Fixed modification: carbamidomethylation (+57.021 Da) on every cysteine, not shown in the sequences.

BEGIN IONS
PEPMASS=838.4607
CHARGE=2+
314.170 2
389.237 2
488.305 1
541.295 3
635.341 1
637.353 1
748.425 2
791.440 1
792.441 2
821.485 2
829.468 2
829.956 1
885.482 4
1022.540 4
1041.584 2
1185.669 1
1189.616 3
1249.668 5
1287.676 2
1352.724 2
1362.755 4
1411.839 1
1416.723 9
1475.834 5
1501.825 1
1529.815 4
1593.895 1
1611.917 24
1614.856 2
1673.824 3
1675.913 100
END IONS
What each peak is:
  389.237 y3
  488.305 y4
  635.341 y5
  748.425 y6
  885.482 y7
  1022.540 y8
  1249.668 y10
  1362.755 y11
  1475.834 y12
  314.170 b3
  541.295 b5
  791.440 b7
  1041.584 b9
  1287.676 b11
  1416.723 b12
  1529.815 b13
  821.485 y7-CH4SO
  1185.669 y10-CH4SO
  1411.839 y12-CH4SO
  637.353 b6-NH3
  1352.724 b12-CH4SO
  1675.913 parent
Proposed peptides: {"AELINIHHLM[Oxidation]VELK": 0.99}
Modified residues: oxidation on M10
Elemental formula: C75H126N20O21S
Calculated mass: 1674.9127 Da
Share of listed intensity explained: 81%
Cleavages seen: 12 of 13
Protein: Vacuolar protein sorting-associated protein 52 homolog (Vps52, Q8C754)
Protein positions: 704-717
Protein's organism: Mus musculus
Precursor neutral mass: 1674.907 Da
Order taken from the database: A1-E2

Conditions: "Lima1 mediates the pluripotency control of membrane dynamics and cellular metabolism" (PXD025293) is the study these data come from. Organism(s): Mus musculus. Sample conditions: treatment: proximity-dependent biotinylation of Lima1 interactors; extract: anti-biotin antibody enrichment of biotinylated peptides. Cleavage enzyme: trypsin. The measurements were made on timsTOF Pro. Fragment m/z values are singly charged equivalents where a charge could be assigned, and as recorded otherwise.